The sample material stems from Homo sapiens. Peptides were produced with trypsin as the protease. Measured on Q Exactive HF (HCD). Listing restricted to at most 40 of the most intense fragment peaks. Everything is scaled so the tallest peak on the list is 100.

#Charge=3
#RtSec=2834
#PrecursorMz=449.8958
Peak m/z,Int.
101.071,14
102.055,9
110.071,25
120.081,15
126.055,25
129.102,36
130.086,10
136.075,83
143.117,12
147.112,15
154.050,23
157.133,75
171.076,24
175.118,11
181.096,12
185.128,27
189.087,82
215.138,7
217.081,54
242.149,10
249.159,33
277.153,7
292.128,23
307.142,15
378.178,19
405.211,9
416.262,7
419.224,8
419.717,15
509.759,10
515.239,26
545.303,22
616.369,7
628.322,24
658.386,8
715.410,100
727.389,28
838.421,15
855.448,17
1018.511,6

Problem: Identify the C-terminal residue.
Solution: Lysine (K)

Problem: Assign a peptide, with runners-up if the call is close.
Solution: SELYQVLHAC[+57.0215]K
Assignment confidence: confident, 99%
Next best: none in contention

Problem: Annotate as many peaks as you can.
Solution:
101.07	Q immonium
102.06	E immonium
110.07	H immonium
129.10	y1-H2O+
130.09	y1-NH3+
136.08	Y immonium
147.11	y1+
189.09	a2+
217.08	b2+
249.16	internal LY-CO
277.15	internal LY
292.13	internal YQ
307.14	y2+
378.18	y3+
405.21	internal LYQ
419.72	y7-NH3++
509.76	y8++
515.24	y4+
628.32	y5+
727.39	y6+
838.42	y7-NH3+
855.45	y7+
1018.51	y8+

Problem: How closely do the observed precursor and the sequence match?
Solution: Theoretical m/z 449.8957; mass error +0.2 ppm.

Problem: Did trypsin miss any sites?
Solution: None present.

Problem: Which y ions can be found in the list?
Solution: y1, y2, y3, y4, y5, y6, y7 and y8.

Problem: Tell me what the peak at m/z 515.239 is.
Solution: m/z 515.239 is identified as y4+, representing the last 4 residues (HACK), charge 1+.